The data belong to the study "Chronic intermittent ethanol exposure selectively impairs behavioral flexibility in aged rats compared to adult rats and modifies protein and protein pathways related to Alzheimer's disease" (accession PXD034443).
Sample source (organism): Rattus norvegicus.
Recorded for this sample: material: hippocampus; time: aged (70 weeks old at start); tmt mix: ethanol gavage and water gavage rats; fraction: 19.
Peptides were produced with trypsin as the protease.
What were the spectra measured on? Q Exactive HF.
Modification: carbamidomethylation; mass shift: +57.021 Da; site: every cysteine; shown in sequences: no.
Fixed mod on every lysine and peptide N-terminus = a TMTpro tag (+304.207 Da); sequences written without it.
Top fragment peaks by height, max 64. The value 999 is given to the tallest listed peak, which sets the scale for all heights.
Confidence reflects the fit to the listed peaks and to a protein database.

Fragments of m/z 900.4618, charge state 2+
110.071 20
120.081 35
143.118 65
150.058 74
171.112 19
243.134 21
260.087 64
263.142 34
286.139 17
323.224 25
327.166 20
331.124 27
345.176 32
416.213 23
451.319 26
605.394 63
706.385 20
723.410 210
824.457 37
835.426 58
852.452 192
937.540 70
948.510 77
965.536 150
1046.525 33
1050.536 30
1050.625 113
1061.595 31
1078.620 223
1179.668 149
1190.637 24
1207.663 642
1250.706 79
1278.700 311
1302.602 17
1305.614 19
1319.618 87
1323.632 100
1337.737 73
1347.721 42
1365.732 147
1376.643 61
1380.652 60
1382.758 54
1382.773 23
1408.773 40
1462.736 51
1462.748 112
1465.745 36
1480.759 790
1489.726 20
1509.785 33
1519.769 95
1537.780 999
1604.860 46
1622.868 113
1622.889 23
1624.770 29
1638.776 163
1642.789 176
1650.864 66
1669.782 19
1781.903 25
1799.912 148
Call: RFDEILEASDGIM (99%)
Calculated monoisotopic mass: 1798.9096 Da
Error: -0.3 ppm
Explained intensity: 80%
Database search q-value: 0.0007
Precursor neutral mass: 1798.909 Da
Fragment assignments: 120.081 is imm. F, 143.118 is GI-CO internal, 150.058 is y1, 171.112 is GI internal, 243.134 is EI internal, 260.087 is SDG internal, 263.142 is y2, 286.139 is DGI internal, 331.124 is ASDG internal, 706.385 is b3-NH3, 723.410 is b3, 824.457 is a4, 835.426 is b4-NH3, 852.452 is b4, 937.540 is a5, 948.510 is b5-NH3, 965.536 is b5, 1050.625 is a6, 1061.595 is b6-NH3, 1078.620 is b6, 1179.668 is a7, 1190.637 is b7-NH3, 1207.663 is b7, 1250.706 is a8, 1278.700 is b8, 1337.737 is a9, 1347.721 is b9-H2O, 1365.732 is b9, 1462.748 is b10-H2O, 1480.759 is b10, 1509.785 is a11, 1519.769 is b11-H2O, 1537.780 is b11, 1622.868 is a12, 1650.864 is b12, 1799.912 is parent